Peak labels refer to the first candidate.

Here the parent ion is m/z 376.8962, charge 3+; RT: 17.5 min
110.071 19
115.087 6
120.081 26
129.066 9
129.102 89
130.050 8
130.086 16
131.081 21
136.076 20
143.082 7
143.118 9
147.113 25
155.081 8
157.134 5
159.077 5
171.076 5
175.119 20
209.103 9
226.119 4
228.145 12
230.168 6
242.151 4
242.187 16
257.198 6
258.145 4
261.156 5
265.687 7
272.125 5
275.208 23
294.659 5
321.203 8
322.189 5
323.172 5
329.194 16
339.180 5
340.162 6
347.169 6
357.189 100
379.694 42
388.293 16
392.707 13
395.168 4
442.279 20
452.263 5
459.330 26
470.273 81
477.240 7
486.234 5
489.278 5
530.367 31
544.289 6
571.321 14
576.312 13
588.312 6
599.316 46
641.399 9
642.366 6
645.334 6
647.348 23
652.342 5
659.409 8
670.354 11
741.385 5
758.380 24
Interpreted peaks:
* 147.113 = y1 +K
* 275.208 = y2 +K
* 388.293 = y3 +L
* 459.330 = y4 +A
* 230.168 = y4^2+
* 530.367 = y5 +A
* 265.687 = y5^2+
* 659.409 = y6 +E
* 228.145 = b2 +RA
* 357.189 = b3 +E
* 470.273 = b4 +L
* 599.316 = b5 +E
* 670.354 = b6 +A
* 741.385 = b7 +A
* 129.102 = y1-H2O
* 130.086 = y1-NH3
* 257.198 = y2-H2O
* 641.399 = y6-H2O
* 321.203 = y6-H2O^2+
* 339.180 = b3-H2O
* 340.162 = b3-NH3
* 452.263 = b4-H2O
* 652.342 = b6-H2O
* 329.194 = a3
* 442.279 = a4
* 571.321 = a5
* 115.087 = AA-CO internal
* 143.082 = AA internal
* 242.187 = LK internal
* 272.125 = EAA internal
Top hit: RAELEAALKK [almost certain]
Modifications: none
Molecular formula: C49H89N15O15
Share of listed intensity explained: 63%
Bond coverage: 8 of 9
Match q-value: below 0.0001
Stretches of unproven order: R1-A2

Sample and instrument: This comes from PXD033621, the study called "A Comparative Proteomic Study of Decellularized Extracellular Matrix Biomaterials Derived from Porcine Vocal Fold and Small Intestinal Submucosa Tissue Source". This sample is of Sus scrofa origin. The digest was prepared with trypsin. Note that the instrument was Orbitrap Fusion.